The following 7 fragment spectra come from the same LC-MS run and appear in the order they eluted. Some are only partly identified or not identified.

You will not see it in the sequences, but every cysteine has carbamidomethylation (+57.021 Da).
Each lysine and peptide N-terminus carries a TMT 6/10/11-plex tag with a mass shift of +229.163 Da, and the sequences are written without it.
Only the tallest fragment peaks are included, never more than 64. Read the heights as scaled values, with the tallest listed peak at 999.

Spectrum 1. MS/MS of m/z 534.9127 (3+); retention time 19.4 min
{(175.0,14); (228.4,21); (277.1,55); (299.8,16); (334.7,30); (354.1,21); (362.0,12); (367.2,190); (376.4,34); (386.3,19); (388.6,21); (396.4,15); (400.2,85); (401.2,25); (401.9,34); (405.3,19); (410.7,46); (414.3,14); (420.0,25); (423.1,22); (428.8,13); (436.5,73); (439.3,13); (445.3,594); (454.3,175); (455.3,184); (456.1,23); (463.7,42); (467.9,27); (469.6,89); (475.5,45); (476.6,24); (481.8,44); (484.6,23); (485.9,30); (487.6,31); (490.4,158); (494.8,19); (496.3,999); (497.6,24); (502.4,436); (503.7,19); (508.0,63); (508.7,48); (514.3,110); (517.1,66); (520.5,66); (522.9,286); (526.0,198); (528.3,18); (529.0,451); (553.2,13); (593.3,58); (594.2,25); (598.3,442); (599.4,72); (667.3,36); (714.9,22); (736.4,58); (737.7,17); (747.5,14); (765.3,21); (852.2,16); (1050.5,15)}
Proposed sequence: RS(ph)PTSS(ph)PTPQR
Match confidence: likely, 75%
Not ruled out: RS(ph)PTS(ph)SPTPQR [unlikely, 10%]; RS(ph)PT(ph)SSPTPQR [unlikely, 5%]
The doubt is over which residue is modified.
Annotation for the leading candidate:
{(175.0,14) <?>; (228.4,21) <b2-H3PO4²⁺>; (277.1,55) <?>; (299.8,16) <?>; (334.7,30) <?>; (354.1,21) <?>; (362.0,12) <?>; (367.2,190) <b4-H2O²⁺>; (376.4,34) <b4²⁺>; (386.3,19) <?>; (388.6,21) <?>; (396.4,15) <?>; (400.2,85) <y3>; (401.2,25) <y3 M+1>; (401.9,34) <?>; (405.3,19) <?>; (410.7,46) <?>; (414.3,14) <?>; (420.0,25) <b5²⁺>; (423.1,22) <?>; (428.8,13) <?>; (436.5,73) <?>; (439.3,13) <?>; (445.3,594) <?>; (454.3,175) <b6-H3PO4²⁺>; (455.3,184) <b2-H3PO4>; (456.1,23) <b2-H3PO4 M+1>; (463.7,42) <?>; (467.9,27) <?>; (469.6,89) <?>; (475.5,45) <?>; (476.6,24) <?>; (481.8,44) <?>; (484.6,23) <?>; (485.9,30) <?>; (487.6,31) <?>; (490.4,158) <?>; (494.8,19) <?>; (496.3,999) <?>; (497.6,24) <?>; (502.4,436) <parent-H3PO4³⁺>; (503.7,19) <?>; (508.0,63) <?>; (508.7,48) <?>; (514.3,110) <?>; (517.1,66) <?>; (520.5,66) <?>; (522.9,286) <?>; (526.0,198) <y9²⁺>; (528.3,18) <?>; (529.0,451) <parent-H2O³⁺>; (553.2,13) <?>; (593.3,58) <?>; (594.2,25) <?>; (598.3,442) <y5>; (599.4,72) <y5 M+1>; (667.3,36) <y6-H3PO4>; (714.9,22) <b10²⁺>; (736.4,58) <?>; (737.7,17) <?>; (747.5,14) <?>; (765.3,21) <y6>; (852.2,16) <?>; (1050.5,15) <y9>}

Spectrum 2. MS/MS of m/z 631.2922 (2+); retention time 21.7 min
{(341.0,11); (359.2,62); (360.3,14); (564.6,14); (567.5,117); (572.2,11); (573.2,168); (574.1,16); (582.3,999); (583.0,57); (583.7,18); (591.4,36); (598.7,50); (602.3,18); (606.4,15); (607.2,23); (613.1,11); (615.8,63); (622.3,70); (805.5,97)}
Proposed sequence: YQQSS(ph)PSR
Match confidence: likely, 70%
Not ruled out: YQQS(ph)SPSR [unlikely, 15%]
The doubt is over which residue is modified.
Annotation for the leading candidate:
{(341.0,11) <?>; (359.2,62) <y3>; (360.3,14) <y3 M+1>; (564.6,14) <?>; (567.5,117) <?>; (572.2,11) <?>; (573.2,168) <?>; (574.1,16) <?>; (582.3,999) <parent-H3PO4²⁺>; (583.0,57) <?>; (583.7,18) <?>; (591.4,36) <?>; (598.7,50) <?>; (602.3,18) <?>; (606.4,15) <?>; (607.2,23) <?>; (613.1,11) <?>; (615.8,63) <?>; (622.3,70) <parent-H2O²⁺>; (805.5,97) <b5-H3PO4>}

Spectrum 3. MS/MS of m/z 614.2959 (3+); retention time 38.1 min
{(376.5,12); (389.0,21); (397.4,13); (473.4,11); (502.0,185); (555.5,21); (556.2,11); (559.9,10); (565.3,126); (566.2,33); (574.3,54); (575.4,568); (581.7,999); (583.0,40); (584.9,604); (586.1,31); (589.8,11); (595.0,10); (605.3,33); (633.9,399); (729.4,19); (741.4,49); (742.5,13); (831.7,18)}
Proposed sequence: ETDPS(ph)PEERDK
Match confidence: confident, 98%
Not ruled out: none
Annotation:
{(376.5,12) <?>; (389.0,21) <y4²⁺>; (397.4,13) <?>; (473.4,11) <?>; (502.0,185) <y6²⁺>; (555.5,21) <?>; (556.2,11) <?>; (559.9,10) <?>; (565.3,126) <?>; (566.2,33) <?>; (574.3,54) <?>; (575.4,568) <b3>; (581.7,999) <parent-H3PO4³⁺>; (583.0,40) <?>; (584.9,604) <y8-H3PO4²⁺ or y7²⁺>; (586.1,31) <?>; (589.8,11) <?>; (595.0,10) <?>; (605.3,33) <?>; (633.9,399) <y8²⁺>; (729.4,19) <?>; (741.4,49) <b5-H3PO4>; (742.5,13) <b5-H3PO4 M+1>; (831.7,18) <?>}

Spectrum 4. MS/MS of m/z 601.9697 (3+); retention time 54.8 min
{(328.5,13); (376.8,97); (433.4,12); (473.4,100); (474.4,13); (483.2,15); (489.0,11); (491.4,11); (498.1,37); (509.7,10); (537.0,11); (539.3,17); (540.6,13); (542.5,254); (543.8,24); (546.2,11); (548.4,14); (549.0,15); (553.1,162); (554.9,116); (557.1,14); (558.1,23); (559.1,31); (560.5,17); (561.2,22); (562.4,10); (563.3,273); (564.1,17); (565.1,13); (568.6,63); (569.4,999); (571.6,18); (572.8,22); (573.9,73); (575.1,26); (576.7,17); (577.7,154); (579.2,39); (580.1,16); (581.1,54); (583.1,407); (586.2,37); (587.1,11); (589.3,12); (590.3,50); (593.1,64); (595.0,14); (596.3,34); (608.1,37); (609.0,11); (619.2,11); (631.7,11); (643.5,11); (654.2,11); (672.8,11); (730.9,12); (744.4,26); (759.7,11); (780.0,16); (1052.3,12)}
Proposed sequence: GPRPDLETS(ph)PGAAAR
Match confidence: probable, 90%
Not ruled out: GPRPDLET(ph)SPGAAAR [unlikely, 10%]
The doubt is over which residue is modified.
Annotation for the leading candidate:
{(328.5,13) <?>; (376.8,97) <b5²⁺>; (433.4,12) <?>; (473.4,100) <?>; (474.4,13) <?>; (483.2,15) <?>; (489.0,11) <?>; (491.4,11) <?>; (498.1,37) <b7²⁺>; (509.7,10) <?>; (537.0,11) <?>; (539.3,17) <?>; (540.6,13) <?>; (542.5,254) <y6>; (543.8,24) <?>; (546.2,11) <?>; (548.4,14) <?>; (549.0,15) <?>; (553.1,162) <?>; (554.9,116) <?>; (557.1,14) <?>; (558.1,23) <?>; (559.1,31) <?>; (560.5,17) <?>; (561.2,22) <?>; (562.4,10) <?>; (563.3,273) <?>; (564.1,17) <?>; (565.1,13) <?>; (568.6,63) <?>; (569.4,999) <parent-H3PO4³⁺>; (571.6,18) <?>; (572.8,22) <?>; (573.9,73) <?>; (575.1,26) <?>; (576.7,17) <?>; (577.7,154) <?>; (579.2,39) <?>; (580.1,16) <?>; (581.1,54) <?>; (583.1,407) <b9-H3PO4²⁺>; (586.2,37) <?>; (587.1,11) <?>; (589.3,12) <?>; (590.3,50) <?>; (593.1,64) <?>; (595.0,14) <?>; (596.3,34) <?>; (608.1,37) <?>; (609.0,11) <?>; (619.2,11) <?>; (631.7,11) <?>; (643.5,11) <?>; (654.2,11) <?>; (672.8,11) <?>; (730.9,12) <?>; (744.4,26) <b12²⁺>; (759.7,11) <?>; (780.0,16) <?>; (1052.3,12) <?>}

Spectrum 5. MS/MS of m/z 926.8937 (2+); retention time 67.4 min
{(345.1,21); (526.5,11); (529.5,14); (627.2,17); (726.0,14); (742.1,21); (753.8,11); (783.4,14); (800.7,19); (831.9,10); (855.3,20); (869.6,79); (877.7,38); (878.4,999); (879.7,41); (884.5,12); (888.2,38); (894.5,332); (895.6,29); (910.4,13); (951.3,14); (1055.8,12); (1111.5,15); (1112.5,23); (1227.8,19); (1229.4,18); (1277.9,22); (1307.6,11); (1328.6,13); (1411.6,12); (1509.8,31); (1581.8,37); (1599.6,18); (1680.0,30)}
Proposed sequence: DS(ph)DDEEEVVHVDR
Match confidence: probable, 90%
Not ruled out: none
Annotation:
{(345.1,21) <b1>; (526.5,11) <?>; (529.5,14) <?>; (627.2,17) <b3>; (726.0,14) <?>; (742.1,21) <b4>; (753.8,11) <?>; (783.4,14) <?>; (800.7,19) <?>; (831.9,10) <?>; (855.3,20) <?>; (869.6,79) <?>; (877.7,38) <?>; (878.4,999) <?>; (879.7,41) <?>; (884.5,12) <?>; (888.2,38) <?>; (894.5,332) <?>; (895.6,29) <?>; (910.4,13) <?>; (951.3,14) <?>; (1055.8,12) <?>; (1111.5,15) <?>; (1112.5,23) <?>; (1227.8,19) <?>; (1229.4,18) <b9-H3PO4>; (1277.9,22) <?>; (1307.6,11) <?>; (1328.6,13) <?>; (1411.6,12) <?>; (1509.8,31) <?>; (1581.8,37) <?>; (1599.6,18) <?>; (1680.0,30) <?>}

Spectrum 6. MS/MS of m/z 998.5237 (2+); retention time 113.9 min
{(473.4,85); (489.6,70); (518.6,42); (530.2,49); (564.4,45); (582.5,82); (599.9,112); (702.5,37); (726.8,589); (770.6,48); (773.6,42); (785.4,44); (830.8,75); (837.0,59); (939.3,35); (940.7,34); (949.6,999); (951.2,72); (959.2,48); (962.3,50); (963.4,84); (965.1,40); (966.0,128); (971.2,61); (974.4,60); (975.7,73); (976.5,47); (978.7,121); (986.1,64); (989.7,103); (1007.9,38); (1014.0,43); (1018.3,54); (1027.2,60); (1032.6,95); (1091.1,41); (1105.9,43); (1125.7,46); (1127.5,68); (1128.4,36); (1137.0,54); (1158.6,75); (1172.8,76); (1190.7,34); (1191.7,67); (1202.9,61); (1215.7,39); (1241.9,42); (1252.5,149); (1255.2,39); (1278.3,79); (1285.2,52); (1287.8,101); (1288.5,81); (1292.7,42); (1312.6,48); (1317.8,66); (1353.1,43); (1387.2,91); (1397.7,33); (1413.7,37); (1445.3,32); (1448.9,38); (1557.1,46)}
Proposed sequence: SAAES(ph)ISESVPVGPK
Match confidence: possible, 45%
Not ruled out: S(ph)AAESISESVPVGPK [unlikely, 25%]; SAAESISES(ph)VPVGPK [unlikely, 15%]; SAAESIS(ph)ESVPVGPK [unlikely, 10%]
The doubt is over which residue is modified.
Annotation for the leading candidate:
{(473.4,85) <y2>; (489.6,70) <?>; (518.6,42) <?>; (530.2,49) <y3>; (564.4,45) <?>; (582.5,82) <?>; (599.9,112) <?>; (702.5,37) <?>; (726.8,589) <y5>; (770.6,48) <b6-H3PO4>; (773.6,42) <?>; (785.4,44) <?>; (830.8,75) <?>; (837.0,59) <?>; (939.3,35) <?>; (940.7,34) <?>; (949.6,999) <parent-H3PO4²⁺>; (951.2,72) <?>; (959.2,48) <?>; (962.3,50) <?>; (963.4,84) <?>; (965.1,40) <?>; (966.0,128) <?>; (971.2,61) <?>; (974.4,60) <?>; (975.7,73) <?>; (976.5,47) <?>; (978.7,121) <?>; (986.1,64) <?>; (989.7,103) <parent-H2O²⁺>; (1007.9,38) <?>; (1014.0,43) <?>; (1018.3,54) <?>; (1027.2,60) <?>; (1032.6,95) <?>; (1091.1,41) <?>; (1105.9,43) <?>; (1125.7,46) <?>; (1127.5,68) <?>; (1128.4,36) <?>; (1137.0,54) <?>; (1158.6,75) <?>; (1172.8,76) <b10-H3PO4>; (1190.7,34) <?>; (1191.7,67) <?>; (1202.9,61) <?>; (1215.7,39) <?>; (1241.9,42) <y10>; (1252.5,149) <b10-H2O>; (1255.2,39) <?>; (1278.3,79) <?>; (1285.2,52) <?>; (1287.8,101) <?>; (1288.5,81) <?>; (1292.7,42) <?>; (1312.6,48) <?>; (1317.8,66) <?>; (1353.1,43) <?>; (1387.2,91) <?>; (1397.7,33) <?>; (1413.7,37) <?>; (1445.3,32) <?>; (1448.9,38) <?>; (1557.1,46) <?>}

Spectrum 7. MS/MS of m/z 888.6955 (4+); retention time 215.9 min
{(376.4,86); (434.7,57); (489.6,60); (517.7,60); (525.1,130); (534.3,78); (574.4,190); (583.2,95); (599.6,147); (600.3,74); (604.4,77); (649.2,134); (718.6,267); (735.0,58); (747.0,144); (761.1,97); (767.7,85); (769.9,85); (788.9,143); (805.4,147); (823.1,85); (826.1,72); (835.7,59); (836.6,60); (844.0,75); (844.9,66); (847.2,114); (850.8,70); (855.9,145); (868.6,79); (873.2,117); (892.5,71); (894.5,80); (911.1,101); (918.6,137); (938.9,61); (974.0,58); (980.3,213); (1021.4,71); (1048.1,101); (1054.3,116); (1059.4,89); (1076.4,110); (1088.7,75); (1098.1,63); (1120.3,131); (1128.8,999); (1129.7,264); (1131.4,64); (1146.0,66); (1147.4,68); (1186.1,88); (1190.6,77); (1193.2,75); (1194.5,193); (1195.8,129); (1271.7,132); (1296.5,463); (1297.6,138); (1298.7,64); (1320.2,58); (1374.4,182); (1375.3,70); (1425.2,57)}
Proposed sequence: S(ph)YSSSSGSLMPSLENLDLSQVAAISNDLK
Match confidence: unlikely, 20%
Not ruled out: SYS(ph)SSSGSLMPSLENLDLSQVAAISNDLK [unlikely, 15%]; SYSS(ph)SSGSLMPSLENLDLSQVAAISNDLK [unlikely, 15%]; SYSSS(ph)SGSLMPSLENLDLSQVAAISNDLK [unlikely, 15%]; none of these [unlikely, 35%]
The doubt is over which residue is modified.
Annotation for the leading candidate:
{(376.4,86) <y1>; (434.7,57) <?>; (489.6,60) <?>; (517.7,60) <?>; (525.1,130) <?>; (534.3,78) <?>; (574.4,190) <?>; (583.2,95) <?>; (599.6,147) <?>; (600.3,74) <?>; (604.4,77) <y3>; (649.2,134) <?>; (718.6,267) <y4>; (735.0,58) <?>; (747.0,144) <?>; (761.1,97) <?>; (767.7,85) <?>; (769.9,85) <?>; (788.9,143) <?>; (805.4,147) <y5>; (823.1,85) <?>; (826.1,72) <?>; (835.7,59) <?>; (836.6,60) <?>; (844.0,75) <?>; (844.9,66) <?>; (847.2,114) <?>; (850.8,70) <?>; (855.9,145) <?>; (868.6,79) <?>; (873.2,117) <?>; (892.5,71) <?>; (894.5,80) <?>; (911.1,101) <?>; (918.6,137) <y6>; (938.9,61) <?>; (974.0,58) <?>; (980.3,213) <y16²⁺>; (1021.4,71) <?>; (1048.1,101) <?>; (1054.3,116) <?>; (1059.4,89) <?>; (1076.4,110) <?>; (1088.7,75) <?>; (1098.1,63) <?>; (1120.3,131) <?>; (1128.8,999) <y19²⁺>; (1129.7,264) <?>; (1131.4,64) <?>; (1146.0,66) <?>; (1147.4,68) <?>; (1186.1,88) <?>; (1190.6,77) <?>; (1193.2,75) <?>; (1194.5,193) <y20²⁺>; (1195.8,129) <?>; (1271.7,132) <?>; (1296.5,463) <b10>; (1297.6,138) <b10 M+1>; (1298.7,64) <?>; (1320.2,58) <?>; (1374.4,182) <b24²⁺>; (1375.3,70) <?>; (1425.2,57) <?>}

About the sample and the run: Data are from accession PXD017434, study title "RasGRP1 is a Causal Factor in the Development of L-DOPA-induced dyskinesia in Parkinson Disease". Source organism: Mus musculus. The study asks how striatal RasGRP1 contributes to L-DOPA-induced dyskinesia in a 6-hydroxydopamine lesioned mouse model of Parkinson disease. Striatum from wild type and RasGRP1 knockout mice treated with L-DOPA was analysed by TMT-labelled phosphoproteomics, with both genotypes multiplexed in each plex. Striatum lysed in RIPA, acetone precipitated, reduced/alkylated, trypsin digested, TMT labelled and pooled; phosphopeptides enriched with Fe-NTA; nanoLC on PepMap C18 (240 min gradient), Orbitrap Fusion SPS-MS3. Conditions of this sample: material: striatum; treatment: L-DOPA; extract: phosphopeptide enrichment (Fe-NTA). Peptides were produced with trypsin as the protease. Recorded with CID fragmentation (instrument: Orbitrap Fusion). Low-resolution MS/MS; allow 0.5 m/z on fragment masses.